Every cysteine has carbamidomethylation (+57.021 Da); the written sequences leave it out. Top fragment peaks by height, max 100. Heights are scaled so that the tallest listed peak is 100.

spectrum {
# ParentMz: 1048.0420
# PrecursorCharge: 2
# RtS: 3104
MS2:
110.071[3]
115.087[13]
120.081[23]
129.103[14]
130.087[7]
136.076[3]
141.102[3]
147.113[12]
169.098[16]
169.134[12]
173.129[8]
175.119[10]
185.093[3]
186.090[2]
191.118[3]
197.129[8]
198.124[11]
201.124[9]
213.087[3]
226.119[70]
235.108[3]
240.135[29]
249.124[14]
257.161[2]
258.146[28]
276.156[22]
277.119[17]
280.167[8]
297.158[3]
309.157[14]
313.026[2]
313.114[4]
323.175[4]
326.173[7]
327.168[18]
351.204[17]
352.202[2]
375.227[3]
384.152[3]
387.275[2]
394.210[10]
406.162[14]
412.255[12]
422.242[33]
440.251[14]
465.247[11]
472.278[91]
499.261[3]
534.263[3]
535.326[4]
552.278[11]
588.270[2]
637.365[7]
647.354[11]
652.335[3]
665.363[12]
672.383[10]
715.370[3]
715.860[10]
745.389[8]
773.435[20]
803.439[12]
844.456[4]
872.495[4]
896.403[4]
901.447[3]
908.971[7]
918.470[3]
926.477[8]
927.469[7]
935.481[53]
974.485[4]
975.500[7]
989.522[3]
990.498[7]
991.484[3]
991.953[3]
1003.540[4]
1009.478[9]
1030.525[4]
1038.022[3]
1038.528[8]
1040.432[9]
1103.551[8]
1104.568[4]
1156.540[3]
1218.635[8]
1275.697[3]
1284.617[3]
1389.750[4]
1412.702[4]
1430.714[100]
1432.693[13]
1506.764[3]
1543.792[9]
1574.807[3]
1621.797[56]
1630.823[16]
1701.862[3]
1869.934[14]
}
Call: PQPAASLPDNTMVTHLFQK - confident
Modified residues: none | Molecular formula: C93H147N25O28S | Calculated monoisotopic mass: 2094.0568 Da | Precursor error: +6.0 ppm | Backbone bonds with an ion: 15 of 18 | Organism: Homo sapiens | Precursor neutral mass: 2094.069 Da | Residues whose order the peaks leave open: P1-Q2, P8-D9, F17-Q18
Fragment ions: 110.07 imm. H | 120.08 imm. F | 129.10 y1-H2O | 130.09 y1-NH3 | 141.10 internal PA-CO | 147.11 y1 | 169.10 internal PA | 173.13 internal SL-CO | 185.09 internal PD-CO | 198.12 a2 | 201.12 internal SL | 213.09 internal PD | 226.12 b2 | 240.14 internal PAA | 257.16 y2-H2O | 258.15 y2-NH3 | 297.16 internal QPA | 323.18 b3 | 326.17 internal LPD | 327.17 internal PAAS | 394.21 b4 | 422.24 y3 | 440.25 internal PAASL | 465.25 b5 | 534.26 b6-H2O | 535.33 y4 | 552.28 b6 | 637.37 a7 | 647.35 b7-H2O | 665.36 b7 | 672.38 y5 | 715.86 y12++ | 745.39 b8-NH3 | 773.44 y6 | 872.50 y7 | 926.48 y17-H2O++ | 935.48 y17++ | 990.50 y18-H2O++ | 991.48 b10 | 1003.54 y8 | 1218.64 y10 | 1412.70 y12-H2O | 1430.71 y12 | 1543.79 y13 | 1630.82 y14 | 1701.86 y15 | 1869.93 y17

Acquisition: The sample is from Homo sapiens. The experiment used HCD for fragmentation.